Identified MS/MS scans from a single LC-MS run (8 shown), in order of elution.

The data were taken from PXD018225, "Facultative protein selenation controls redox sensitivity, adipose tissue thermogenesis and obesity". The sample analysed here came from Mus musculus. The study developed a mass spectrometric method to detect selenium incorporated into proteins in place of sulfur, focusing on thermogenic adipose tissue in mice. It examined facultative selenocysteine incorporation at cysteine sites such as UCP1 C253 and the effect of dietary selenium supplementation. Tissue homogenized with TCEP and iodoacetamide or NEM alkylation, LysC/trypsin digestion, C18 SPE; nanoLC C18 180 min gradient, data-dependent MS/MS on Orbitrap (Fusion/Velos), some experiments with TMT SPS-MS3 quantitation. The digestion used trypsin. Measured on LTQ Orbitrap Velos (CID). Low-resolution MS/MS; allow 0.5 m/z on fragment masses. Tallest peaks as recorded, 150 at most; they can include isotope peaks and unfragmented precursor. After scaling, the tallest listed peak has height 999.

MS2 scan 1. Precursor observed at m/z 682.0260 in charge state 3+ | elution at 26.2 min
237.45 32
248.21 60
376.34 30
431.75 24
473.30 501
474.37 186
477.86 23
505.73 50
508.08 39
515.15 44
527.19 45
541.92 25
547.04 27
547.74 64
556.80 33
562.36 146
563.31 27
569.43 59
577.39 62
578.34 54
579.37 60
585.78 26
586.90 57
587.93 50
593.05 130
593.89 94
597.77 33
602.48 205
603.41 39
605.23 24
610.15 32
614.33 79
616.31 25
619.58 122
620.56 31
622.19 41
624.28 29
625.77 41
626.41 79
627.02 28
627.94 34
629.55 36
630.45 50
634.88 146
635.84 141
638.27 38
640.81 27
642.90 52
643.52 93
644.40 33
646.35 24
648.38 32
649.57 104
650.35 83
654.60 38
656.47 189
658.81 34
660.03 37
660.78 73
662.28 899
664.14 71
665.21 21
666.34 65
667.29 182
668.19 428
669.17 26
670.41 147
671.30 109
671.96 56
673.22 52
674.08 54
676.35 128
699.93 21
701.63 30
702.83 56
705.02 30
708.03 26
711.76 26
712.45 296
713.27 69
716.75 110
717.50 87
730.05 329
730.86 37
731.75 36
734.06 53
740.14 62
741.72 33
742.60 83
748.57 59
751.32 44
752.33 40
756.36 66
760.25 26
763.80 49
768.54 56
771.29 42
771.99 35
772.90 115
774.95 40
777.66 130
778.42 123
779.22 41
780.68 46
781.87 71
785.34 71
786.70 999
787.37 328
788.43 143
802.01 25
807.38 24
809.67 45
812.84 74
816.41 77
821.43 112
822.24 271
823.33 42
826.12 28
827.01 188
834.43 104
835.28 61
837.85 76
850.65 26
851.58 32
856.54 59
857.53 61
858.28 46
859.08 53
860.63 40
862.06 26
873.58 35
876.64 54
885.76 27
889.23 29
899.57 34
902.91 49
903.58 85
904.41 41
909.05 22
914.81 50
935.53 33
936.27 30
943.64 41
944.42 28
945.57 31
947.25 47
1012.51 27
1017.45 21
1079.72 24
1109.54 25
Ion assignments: 376.34 y1 +K(tmt); 473.30 y2 +P; 643.52 y4 +GL; 945.57 y7 +GMN; 1012.51 b7; 730.05 b12^2+; 786.70 b13^2+ or y13^2+; 676.35 prec-18^3+; 474.37 y2 isotope
Best candidate: (tmt)-NQDEAPQSGMNGLPK(tmt) (0.90)

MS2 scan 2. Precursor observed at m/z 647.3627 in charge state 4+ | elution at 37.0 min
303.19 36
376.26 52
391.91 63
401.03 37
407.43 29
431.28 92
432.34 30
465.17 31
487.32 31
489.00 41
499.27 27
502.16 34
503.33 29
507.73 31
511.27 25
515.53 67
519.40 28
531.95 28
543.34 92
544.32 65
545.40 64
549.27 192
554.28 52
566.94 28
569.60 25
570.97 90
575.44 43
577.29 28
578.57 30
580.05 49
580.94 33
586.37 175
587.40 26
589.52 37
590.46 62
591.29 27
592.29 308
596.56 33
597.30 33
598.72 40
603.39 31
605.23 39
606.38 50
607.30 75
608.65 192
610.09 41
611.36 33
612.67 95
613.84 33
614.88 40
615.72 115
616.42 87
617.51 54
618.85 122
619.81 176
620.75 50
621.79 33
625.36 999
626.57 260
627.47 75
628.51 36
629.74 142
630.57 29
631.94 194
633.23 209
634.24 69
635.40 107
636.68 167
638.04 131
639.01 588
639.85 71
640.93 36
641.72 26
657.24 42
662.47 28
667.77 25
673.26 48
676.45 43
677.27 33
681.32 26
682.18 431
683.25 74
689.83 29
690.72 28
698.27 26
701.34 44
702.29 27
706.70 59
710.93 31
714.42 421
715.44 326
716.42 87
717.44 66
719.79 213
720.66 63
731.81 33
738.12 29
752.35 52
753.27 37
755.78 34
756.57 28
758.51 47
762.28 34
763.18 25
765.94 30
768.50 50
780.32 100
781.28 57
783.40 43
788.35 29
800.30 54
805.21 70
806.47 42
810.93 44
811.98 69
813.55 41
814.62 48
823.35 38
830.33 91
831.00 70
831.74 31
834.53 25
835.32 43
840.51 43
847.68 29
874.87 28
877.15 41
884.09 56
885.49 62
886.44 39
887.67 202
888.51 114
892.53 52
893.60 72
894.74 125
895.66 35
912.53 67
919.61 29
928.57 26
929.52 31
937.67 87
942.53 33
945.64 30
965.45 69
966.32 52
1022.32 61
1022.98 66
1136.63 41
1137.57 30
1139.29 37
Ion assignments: 303.19 y2 +QR; 431.28 y3 +Q; 714.42 y6 +GLL; 813.55 y7 +V; 942.53 y8 +E; 830.33 y12^2+; 629.74 y14^3+ +VQ; 719.79 y17^3+ +SPS; 701.34 b5; 887.67 b12^2+; 570.97 b9-18^2+; 635.40 b10-18^2+; 586.37 a4; 432.34 y3 isotope
Best candidate: (tmt)-AESPSVQTEEK(tmt)EVGLLQQR (0.90)

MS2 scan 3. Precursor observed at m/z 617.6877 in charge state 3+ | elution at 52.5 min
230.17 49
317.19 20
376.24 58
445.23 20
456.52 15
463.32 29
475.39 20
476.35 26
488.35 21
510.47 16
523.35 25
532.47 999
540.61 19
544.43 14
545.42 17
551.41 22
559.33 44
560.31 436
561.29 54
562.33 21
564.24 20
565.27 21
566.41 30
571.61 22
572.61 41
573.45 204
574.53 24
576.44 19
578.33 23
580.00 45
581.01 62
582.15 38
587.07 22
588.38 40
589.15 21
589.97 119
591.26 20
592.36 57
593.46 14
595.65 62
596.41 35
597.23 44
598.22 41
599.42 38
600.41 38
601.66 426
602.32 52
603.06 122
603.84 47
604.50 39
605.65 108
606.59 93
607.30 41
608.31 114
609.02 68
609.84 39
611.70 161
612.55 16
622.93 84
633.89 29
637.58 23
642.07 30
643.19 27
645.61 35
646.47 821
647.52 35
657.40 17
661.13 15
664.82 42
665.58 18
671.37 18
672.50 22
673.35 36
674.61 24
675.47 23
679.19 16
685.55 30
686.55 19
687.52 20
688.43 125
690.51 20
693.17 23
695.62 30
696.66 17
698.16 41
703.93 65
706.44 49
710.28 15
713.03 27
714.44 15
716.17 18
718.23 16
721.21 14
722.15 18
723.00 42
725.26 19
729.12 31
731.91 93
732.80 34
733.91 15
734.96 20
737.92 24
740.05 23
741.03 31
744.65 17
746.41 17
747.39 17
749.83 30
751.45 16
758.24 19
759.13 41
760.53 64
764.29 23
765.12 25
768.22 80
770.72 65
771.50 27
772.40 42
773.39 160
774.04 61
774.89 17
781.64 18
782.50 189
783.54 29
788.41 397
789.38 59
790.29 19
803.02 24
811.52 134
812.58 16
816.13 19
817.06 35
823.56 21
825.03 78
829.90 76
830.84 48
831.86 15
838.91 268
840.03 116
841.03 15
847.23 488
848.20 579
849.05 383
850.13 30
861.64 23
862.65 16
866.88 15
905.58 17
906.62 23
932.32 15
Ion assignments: 476.35 y4; 607.30 y5 +M; 706.44 y6 +V; 532.47 y7^2+ +K(tmt); 589.97 y8^2+ +D; 646.47 y9^2+ +L; 317.19 b1 +(tmt)-S; 560.31 b3 +QD; 673.35 b4 +L; 788.41 b5 +D; 573.45 b6^2+ +K(tmt); 622.93 b7^2+ +V; 688.43 b8^2+ +M; 731.91 b9^2+ +S; 782.50 b10^2+ +T; 838.91 b11^2+ +L; 773.39 b10-18^2+; 611.70 prec-18^3+; 561.29 b3 isotope; 789.38 b5 isotope
Best candidate: (tmt)-SQDLDK(tmt)VMSTLR (0.99)

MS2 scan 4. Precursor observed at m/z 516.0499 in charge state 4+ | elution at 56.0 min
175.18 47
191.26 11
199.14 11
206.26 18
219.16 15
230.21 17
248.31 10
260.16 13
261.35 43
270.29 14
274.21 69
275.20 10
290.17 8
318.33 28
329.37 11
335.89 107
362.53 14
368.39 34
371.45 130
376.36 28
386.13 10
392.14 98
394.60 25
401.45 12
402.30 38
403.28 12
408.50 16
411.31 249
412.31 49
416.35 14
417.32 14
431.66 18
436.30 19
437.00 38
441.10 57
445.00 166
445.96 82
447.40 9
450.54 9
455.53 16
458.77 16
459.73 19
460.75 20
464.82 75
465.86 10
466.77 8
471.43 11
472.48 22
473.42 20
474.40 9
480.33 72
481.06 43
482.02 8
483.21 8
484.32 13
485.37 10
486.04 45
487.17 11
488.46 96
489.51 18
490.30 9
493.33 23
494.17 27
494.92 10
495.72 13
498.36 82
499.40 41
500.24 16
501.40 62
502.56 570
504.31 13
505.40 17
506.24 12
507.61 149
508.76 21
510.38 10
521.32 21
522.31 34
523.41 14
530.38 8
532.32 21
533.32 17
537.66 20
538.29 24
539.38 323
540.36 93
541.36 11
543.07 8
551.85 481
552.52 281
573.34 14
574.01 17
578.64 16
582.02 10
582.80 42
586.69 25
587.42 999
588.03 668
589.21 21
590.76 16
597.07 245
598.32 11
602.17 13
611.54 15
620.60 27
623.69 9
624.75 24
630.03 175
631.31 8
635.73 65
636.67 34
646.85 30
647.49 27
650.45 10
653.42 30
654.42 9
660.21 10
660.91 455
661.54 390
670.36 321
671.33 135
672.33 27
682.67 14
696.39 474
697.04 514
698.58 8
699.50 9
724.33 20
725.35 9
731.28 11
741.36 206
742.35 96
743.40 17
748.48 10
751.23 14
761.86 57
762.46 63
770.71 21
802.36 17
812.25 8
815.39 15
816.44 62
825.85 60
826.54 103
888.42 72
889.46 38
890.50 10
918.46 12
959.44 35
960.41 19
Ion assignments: 175.18 y1 +R; 274.21 y2 +V; 411.31 y3 +H; 539.38 y4 +Q; 670.36 y5 +M; 335.89 y5^2+; 741.36 y6 +A; 371.45 y6^2+; 888.42 y7 +F; 445.00 y7^2+; 959.44 y8 +A; 480.33 y8^2+; 502.56 b5^2+; 551.85 b6^2+ +V; 587.42 b7^2+ +A; 660.91 b8^2+ +F; 696.39 b9^2+ +A; 597.07 b12^3+ +MQH; 630.03 y11^2+ or b13^3+; 412.31 y3 isotope; 540.36 y4 isotope; 671.33 y5 isotope; 742.35 y6 isotope; 889.46 y7 isotope; 960.41 y8 isotope
Best candidate: (tmt)-SK(tmt)ESLVAFAMQHVR (0.99)

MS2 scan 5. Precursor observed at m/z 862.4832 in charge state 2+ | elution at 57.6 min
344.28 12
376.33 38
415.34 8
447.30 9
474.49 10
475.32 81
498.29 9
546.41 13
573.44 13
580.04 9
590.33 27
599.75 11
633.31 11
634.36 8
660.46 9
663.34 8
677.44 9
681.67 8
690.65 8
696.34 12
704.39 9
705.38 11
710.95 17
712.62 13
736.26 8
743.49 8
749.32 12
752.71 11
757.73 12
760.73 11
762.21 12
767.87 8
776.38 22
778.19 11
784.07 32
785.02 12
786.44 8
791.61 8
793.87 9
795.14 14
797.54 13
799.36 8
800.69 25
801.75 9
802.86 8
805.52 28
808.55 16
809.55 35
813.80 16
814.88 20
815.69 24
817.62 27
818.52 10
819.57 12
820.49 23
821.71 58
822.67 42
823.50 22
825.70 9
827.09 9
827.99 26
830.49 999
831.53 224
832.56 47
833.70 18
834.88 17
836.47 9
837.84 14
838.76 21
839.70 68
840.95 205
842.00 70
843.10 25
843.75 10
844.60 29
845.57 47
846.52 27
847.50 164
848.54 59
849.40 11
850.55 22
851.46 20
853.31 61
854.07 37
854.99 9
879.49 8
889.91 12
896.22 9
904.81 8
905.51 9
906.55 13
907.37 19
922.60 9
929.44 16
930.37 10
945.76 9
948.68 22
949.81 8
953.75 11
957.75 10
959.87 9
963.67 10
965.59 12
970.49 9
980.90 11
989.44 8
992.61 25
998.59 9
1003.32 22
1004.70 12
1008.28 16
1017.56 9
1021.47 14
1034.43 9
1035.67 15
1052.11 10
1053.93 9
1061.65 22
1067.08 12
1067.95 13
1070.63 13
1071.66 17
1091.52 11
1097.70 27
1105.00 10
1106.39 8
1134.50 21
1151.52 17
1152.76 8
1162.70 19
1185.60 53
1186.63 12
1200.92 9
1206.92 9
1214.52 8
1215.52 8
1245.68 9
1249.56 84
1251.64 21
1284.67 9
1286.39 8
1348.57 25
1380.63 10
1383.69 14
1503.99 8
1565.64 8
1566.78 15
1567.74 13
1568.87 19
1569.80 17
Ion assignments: 376.33 y1 +K(tmt); 475.32 y2 +V; 590.33 y3 +D; 817.62 y5 +NL; 1061.65 y7 +LM; 776.38 b5; 1134.50 b8 +MNL; 1249.56 b9 +D; 1348.57 b10 +V; 818.52 y5 isotope
Best candidate: (tmt)-NAM(ox)TLMNLDVK(tmt) (0.90)

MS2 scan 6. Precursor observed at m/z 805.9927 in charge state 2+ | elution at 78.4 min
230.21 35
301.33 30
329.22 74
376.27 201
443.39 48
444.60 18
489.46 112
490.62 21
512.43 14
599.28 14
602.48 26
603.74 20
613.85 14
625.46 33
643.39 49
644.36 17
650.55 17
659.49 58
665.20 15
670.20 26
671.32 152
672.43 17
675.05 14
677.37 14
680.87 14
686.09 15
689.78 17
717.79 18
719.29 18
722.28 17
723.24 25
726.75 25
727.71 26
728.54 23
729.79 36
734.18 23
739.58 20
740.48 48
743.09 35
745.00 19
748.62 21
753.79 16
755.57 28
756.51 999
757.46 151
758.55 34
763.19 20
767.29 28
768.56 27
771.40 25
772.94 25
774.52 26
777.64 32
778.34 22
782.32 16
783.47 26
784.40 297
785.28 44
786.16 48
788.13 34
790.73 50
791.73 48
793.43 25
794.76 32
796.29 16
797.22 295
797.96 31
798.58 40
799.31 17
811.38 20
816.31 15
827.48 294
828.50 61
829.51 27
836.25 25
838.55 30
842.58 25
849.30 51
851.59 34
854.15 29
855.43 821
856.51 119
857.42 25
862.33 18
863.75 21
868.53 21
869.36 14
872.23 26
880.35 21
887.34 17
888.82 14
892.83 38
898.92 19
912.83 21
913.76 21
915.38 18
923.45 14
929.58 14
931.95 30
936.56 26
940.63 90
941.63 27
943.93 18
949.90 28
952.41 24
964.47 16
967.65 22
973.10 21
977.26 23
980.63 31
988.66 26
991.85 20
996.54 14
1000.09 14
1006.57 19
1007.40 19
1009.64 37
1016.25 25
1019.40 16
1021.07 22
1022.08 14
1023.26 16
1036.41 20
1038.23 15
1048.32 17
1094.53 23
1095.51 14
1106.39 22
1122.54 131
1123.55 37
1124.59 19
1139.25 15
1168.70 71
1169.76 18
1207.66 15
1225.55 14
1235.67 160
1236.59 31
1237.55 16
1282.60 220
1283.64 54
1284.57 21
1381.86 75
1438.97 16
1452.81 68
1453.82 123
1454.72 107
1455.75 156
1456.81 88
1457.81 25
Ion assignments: 376.27 y1 +K(tmt); 489.46 y2 +I; 602.48 y3 +L; 659.49 y4 +G; 756.51 y5 +P; 827.48 y6 +A; 940.63 y7 +L; 1168.70 y8 +C(nem); 1282.60 y9 +N; 329.22 b1 +(tmt)-V; 443.39 b2 +N; 671.32 b3 +C(nem); 784.40 b4 +L; 855.43 b5 +A; 952.41 b6 +P; 1009.64 b7 +G; 1122.54 b8 +L; 1235.67 b9 +I; 767.29 b4-17; 643.39 a3; 797.22 prec-18^2+; 490.62 y2 isotope; 672.43 b3 isotope; 757.46 y5 isotope; 785.28 b4 isotope; 828.50 y6 isotope; 856.51 b5 isotope; 941.63 y7 isotope; 1123.55 b8 isotope; 1169.76 y8 isotope; 1236.59 b9 isotope; 1283.64 y9 isotope
Best candidate: (tmt)-VNC(nem)LAPGLIK(tmt) (0.99)

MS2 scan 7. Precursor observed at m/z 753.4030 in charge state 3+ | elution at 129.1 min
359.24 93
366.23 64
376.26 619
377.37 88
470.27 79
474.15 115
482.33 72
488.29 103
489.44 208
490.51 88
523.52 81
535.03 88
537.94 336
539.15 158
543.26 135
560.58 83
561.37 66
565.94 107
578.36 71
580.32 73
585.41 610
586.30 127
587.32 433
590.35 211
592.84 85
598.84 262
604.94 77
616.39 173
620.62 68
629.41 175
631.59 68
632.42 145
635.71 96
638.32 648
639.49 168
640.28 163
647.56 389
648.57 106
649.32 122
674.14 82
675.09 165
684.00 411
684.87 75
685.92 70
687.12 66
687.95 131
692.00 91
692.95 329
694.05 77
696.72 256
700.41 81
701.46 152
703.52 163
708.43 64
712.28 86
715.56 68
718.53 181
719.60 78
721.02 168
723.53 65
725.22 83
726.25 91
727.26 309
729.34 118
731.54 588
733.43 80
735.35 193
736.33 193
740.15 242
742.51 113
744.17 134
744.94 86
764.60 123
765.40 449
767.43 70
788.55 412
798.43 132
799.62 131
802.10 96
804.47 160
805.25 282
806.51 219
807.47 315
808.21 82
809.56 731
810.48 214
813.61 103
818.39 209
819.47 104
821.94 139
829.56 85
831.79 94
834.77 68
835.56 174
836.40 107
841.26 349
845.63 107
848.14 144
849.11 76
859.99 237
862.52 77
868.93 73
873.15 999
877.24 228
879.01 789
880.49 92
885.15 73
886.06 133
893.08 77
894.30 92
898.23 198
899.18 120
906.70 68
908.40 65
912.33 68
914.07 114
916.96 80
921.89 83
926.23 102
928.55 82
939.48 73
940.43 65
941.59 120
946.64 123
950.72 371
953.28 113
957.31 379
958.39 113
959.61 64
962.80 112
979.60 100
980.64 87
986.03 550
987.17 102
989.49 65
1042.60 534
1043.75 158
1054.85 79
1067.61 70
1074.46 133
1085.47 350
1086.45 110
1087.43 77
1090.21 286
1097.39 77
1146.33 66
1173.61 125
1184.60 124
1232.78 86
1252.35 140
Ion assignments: 359.24 y3 +ALR; 488.29 y4 +E; 616.39 y5 +Q; 729.34 y6 +I; 957.31 y7 +C(nem); 1085.47 y8 +Q; 1184.60 y9 +V; 592.84 y9^2+; 721.02 y11^2+ +QQ; 764.60 y12^2+ +S; 893.08 y15^2+ +SAV; 474.15 b2 +(tmt)-ML; 632.42 b4 +SA; 731.54 b5 +V; 818.39 b6 +S; 1074.46 b8 +QQ; 537.94 b8^2+; 1173.61 b9 +V; 587.32 b9^2+; 765.40 b11^2+ +QC(nem); 821.94 b12^2+ +I; 886.06 b13^2+ +Q; 950.72 b14^2+ +E; 986.03 b15^2+ +A; 1042.60 b16^2+ +L; 939.48 y7-18; 543.26 y8^2+ or b3-18; 819.47 b6 isotope; 958.39 y7 isotope; 1086.45 y8 isotope
Best candidate: (tmt)-MLSAVSQQVQC(nem)IQEALR (0.99)

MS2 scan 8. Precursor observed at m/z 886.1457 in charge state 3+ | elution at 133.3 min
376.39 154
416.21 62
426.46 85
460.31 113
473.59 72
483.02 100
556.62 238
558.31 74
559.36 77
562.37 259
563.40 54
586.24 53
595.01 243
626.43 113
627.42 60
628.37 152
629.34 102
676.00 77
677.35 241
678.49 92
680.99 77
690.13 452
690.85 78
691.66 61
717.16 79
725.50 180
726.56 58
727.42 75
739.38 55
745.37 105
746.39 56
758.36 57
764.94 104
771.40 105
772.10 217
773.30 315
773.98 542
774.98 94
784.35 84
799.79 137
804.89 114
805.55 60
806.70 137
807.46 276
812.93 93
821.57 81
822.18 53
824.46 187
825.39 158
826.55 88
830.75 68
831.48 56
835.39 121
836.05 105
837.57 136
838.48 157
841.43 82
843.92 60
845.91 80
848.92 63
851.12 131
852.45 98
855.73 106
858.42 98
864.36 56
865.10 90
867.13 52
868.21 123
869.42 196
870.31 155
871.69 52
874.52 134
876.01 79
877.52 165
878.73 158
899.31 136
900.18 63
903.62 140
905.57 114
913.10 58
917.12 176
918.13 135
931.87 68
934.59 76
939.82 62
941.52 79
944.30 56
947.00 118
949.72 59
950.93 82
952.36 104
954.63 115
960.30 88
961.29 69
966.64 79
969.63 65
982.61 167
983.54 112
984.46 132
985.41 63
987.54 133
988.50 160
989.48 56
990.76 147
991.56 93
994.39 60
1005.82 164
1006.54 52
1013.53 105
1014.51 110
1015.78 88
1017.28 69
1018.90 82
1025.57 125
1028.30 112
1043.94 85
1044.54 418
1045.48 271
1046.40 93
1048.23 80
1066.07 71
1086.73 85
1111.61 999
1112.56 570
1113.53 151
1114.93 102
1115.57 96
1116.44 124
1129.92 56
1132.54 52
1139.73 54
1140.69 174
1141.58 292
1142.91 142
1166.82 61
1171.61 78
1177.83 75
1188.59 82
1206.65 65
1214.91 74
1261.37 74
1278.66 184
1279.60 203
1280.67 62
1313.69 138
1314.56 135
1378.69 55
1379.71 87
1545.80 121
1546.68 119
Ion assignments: 376.39 y1 +K(tmt); 562.37 y2 +W; 677.35 y3 +D; 824.46 y4 +F; 987.54 y5 +Y; 1044.54 y6 +G; 1115.57 y7 +A; 558.31 y7^2+; 1278.66 y8 +Y; 1545.80 y11 +PGI; 773.30 y11^2+; 966.64 y15^2+; 416.21 b2 +(tmt)-AD; 626.43 b4 +PI; 725.50 b5 +V; 869.42 b7 +GS; 982.61 b8 +L; 1111.61 b9 +E; 1378.69 b12 +PGI; 690.13 b12^2+; 771.40 b13^2+ +Y; 835.39 b15^2+ +AG; 917.12 b16^2+ +Y; 990.76 b17^2+ +F; 1048.23 b18^2+ +D; 954.63 a8; 563.40 y2 isotope; 627.42 b4 isotope; 678.49 y3 isotope; 726.56 b5 isotope; 983.54 b8 isotope; 1045.48 y6 isotope; 1112.56 b9 isotope; 1546.68 y11 isotope
Best candidate: (tmt)-ADPIVGSLEPGIYAGYFDWK(tmt) (0.99)